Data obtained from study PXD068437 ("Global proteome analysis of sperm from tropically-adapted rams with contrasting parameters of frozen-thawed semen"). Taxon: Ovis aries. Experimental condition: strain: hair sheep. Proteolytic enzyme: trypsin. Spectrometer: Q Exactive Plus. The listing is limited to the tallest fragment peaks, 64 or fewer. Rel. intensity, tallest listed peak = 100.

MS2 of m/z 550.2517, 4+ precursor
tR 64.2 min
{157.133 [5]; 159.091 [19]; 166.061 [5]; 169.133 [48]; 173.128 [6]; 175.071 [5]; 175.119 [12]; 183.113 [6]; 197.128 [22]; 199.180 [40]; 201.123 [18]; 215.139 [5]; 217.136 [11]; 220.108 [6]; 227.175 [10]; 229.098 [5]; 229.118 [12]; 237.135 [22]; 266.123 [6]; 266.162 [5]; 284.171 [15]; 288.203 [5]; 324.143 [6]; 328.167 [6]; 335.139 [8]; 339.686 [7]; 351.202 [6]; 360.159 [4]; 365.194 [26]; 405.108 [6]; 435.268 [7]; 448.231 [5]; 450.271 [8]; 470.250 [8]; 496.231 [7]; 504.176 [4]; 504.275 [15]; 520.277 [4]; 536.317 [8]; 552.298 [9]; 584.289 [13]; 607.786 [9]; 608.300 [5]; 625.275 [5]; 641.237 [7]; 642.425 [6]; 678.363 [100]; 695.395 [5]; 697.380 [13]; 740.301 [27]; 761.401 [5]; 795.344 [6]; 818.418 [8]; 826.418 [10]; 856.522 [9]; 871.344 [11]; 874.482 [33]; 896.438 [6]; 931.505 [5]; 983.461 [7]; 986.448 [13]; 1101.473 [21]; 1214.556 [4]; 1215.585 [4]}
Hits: {"VHQMEDMILDC(cam)ELNWHK": "99%"}
Modified residues: carbamidomethylation on C11
Formula: C94H144N26O29S3
Precursor mass error: +1.0 ppm
Share of listed intensity explained: 32%
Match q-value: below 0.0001
Measured neutral mass: 2196.978 Da
Order not shown by the fragments: V1-H2, H16-K17
What each peak is:
{157.133 [5] [?]; 159.091 [19] [imm W]; 166.061 [5] [?]; 169.133 [48] [?]; 173.128 [6] [?]; 175.071 [5] [?]; 175.119 [12] [?]; 183.113 [6] [?]; 197.128 [22] [?]; 199.180 [40] [?]; 201.123 [18] [?]; 215.139 [5] [?]; 217.136 [11] [?]; 220.108 [6] [?]; 227.175 [10] [?]; 229.098 [5] [?]; 229.118 [12] [?]; 237.135 [22] [b2]; 266.123 [6] [?]; 266.162 [5] [y2-H2O]; 284.171 [15] [y2]; 288.203 [5] [?]; 324.143 [6] [?]; 328.167 [6] [?]; 335.139 [8] [?]; 339.686 [7] [?]; 351.202 [6] [?]; 360.159 [4] [DMI internal]; 365.194 [26] [b3]; 405.108 [6] [DC(cam)E internal]; 435.268 [7] [?]; 448.231 [5] [?]; 450.271 [8] [?]; 470.250 [8] [y3]; 496.231 [7] [b4]; 504.176 [4] [QMED internal]; 504.275 [15] [?]; 520.277 [4] [?]; 536.317 [8] [?]; 552.298 [9] [?]; 584.289 [13] [y4]; 607.786 [9] [y9^2]; 608.300 [5] [?]; 625.275 [5] [b5]; 641.237 [7] [?]; 642.425 [6] [?]; 678.363 [100] [?]; 695.395 [5] [?]; 697.380 [13] [y5]; 740.301 [27] [b6]; 761.401 [5] [?]; 795.344 [6] [?]; 818.418 [8] [?]; 826.418 [10] [y6]; 856.522 [9] [?]; 871.344 [11] [b7]; 874.482 [33] [?]; 896.438 [6] [?]; 931.505 [5] [?]; 983.461 [7] [?]; 986.448 [13] [y7]; 1101.473 [21] [y8]; 1214.556 [4] [y9]; 1215.585 [4] [?]}